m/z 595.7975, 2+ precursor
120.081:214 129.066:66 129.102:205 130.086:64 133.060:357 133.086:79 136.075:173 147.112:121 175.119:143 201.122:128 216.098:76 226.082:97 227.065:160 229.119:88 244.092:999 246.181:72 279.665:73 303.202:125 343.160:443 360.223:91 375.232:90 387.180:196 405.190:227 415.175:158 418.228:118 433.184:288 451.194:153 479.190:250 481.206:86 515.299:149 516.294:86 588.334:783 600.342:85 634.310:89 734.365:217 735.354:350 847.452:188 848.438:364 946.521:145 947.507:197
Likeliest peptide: DQVITTDN(deam)GVK
Posterior probability: 0.99
Next best: n/a
PTMs: deamidation on N8; Precursor error: -1.8 ppm; Bond coverage: 8 of 10; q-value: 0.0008; Protein: NAD(P) transhydrogenase subunit alpha (VC_A0563, Q9KM26); Location: 298-308; Protein's organism: Vibrio cholerae
Identified fragments: {"y1-H2O": 129.102, "y1-NH3": 130.086, "y1": 147.112, "a2": 216.098, "b2-H2O": 226.082, "b2-NH3": 227.065, "b2": 244.092, "y2": 246.181, "y3": 303.202, "b3": 343.160, "y4": 418.228, "y6": 634.310, "y7": 735.354, "y8": 848.438, "y9": 947.507}

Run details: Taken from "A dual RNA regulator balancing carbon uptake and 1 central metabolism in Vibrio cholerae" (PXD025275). The sample comes from Vibrio cholerae O1 biovar El Tor str. N16961. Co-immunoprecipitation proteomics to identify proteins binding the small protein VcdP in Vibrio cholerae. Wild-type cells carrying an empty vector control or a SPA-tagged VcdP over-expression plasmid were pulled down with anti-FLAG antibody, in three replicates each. The sample: material: cell lysate immunoprecipitate; genotype: wild type with SPA-tagged vcdP over-expression plasmid; treatment: anti-FLAG pull-down; medium: LB; time: mid-log phase. Protein digestion was performed with trypsin. The mass spectrometer used was Q Exactive Plus, with HCD as the fragmentation method.